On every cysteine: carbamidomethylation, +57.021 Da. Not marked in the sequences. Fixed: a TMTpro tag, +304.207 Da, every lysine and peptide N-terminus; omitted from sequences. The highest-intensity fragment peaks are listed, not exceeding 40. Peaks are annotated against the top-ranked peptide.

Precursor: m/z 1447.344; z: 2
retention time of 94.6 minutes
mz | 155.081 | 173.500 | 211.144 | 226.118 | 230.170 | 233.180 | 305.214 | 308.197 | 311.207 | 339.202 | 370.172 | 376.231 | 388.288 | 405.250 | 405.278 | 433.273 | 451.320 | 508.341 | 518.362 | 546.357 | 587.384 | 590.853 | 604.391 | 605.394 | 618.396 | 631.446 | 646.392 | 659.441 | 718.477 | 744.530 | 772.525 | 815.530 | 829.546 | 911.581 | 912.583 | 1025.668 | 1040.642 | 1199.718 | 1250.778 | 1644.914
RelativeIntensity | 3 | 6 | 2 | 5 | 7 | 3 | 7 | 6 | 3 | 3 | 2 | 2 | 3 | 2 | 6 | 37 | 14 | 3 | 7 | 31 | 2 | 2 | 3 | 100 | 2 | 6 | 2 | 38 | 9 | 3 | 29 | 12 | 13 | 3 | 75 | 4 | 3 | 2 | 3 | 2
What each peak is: 155.081 -> internal-GP | 211.144 -> internal-LP | 226.118 -> internal-PGA | 305.214 -> tag ion | 308.197 -> internal-LPP | 339.202 -> internal-PGAL | 370.172 -> internal-GPNT | 405.250 -> internal-PPLP | 405.278 -> a1 | 433.273 -> b1 | 451.320 -> y1 | 508.341 -> y2 | 518.362 -> a2 | 546.357 -> b2 | 587.384 -> y3-H2O | 605.394 -> y3 | 631.446 -> a3 | 659.441 -> b3 | 718.477 -> y4 | 744.530 -> a4 | 772.525 -> b4 | 815.530 -> y5 | 829.546 -> b5 | 912.583 -> y6 | 1025.668 -> y7 | 1040.642 -> b7 | 1250.778 -> y10
Peptide: QILLGPNTGLSGGMPGALPPLPGK, probability 99%
Modified residues: only the fixed ones
Monoisotopic mass: 2892.6756 Da
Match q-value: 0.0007
From protein: Mitochondrial import receptor subunit TOM22 homolog (Tomm22, Q75Q41)
Position in protein: 118-141
Taxon: Rattus norvegicus

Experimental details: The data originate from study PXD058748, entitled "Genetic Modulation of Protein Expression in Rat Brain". In terms of species, the sample is from Rattus norvegicus. Recorded for this sample: material: whole brain. The protein sample was treated with trypsin for digestion. Precursors were fragmented using HCD; instrument: Orbitrap Fusion.